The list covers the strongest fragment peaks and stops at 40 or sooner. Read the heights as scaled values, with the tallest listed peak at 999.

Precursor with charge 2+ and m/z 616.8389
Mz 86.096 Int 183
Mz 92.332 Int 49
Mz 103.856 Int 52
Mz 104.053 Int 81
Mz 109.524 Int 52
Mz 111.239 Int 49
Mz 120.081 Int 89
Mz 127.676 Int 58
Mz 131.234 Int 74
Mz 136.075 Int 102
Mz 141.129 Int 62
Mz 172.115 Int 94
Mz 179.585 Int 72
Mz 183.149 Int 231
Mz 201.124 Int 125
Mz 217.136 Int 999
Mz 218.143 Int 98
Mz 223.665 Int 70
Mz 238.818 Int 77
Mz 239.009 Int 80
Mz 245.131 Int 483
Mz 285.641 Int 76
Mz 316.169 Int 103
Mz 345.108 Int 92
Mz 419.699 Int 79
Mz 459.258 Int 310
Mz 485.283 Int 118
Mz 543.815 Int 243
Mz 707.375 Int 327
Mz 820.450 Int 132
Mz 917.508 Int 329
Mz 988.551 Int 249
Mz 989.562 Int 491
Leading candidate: MIAPIFNDLAK
Confidence in the match: fairly confident, 90%
Other possibilities: nothing close
Molecular formula: C57H93N13O15S; Theoretical neutral mass: 1231.6635 Da; Error: -0.2 ppm; Explained intensity: 60%; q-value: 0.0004
Matched peaks: 86.096 = imm. L/I | 104.053 = imm. M | 120.081 = imm. F | 201.124 = y2-NH3+ | 217.136 = a2+ | 245.131 = b2+ | 316.169 = b3+ | 459.258 = y8++ | 707.375 = y6+ | 820.450 = y7+ | 917.508 = y8+ | 988.551 = y9+

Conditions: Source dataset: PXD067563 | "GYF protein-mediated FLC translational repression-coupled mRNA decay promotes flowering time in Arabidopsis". Material from Arabidopsis thaliana was analysed. Sample conditions: material: seedlings; time: 1 week old; genotype: wild type; treatment: GFP-Trap pull-down; extract: GFP-Trap immunoprecipitate, on-bead digest. Digested with trypsin. Instrument and fragmentation method: Orbitrap Eclipse, HCD.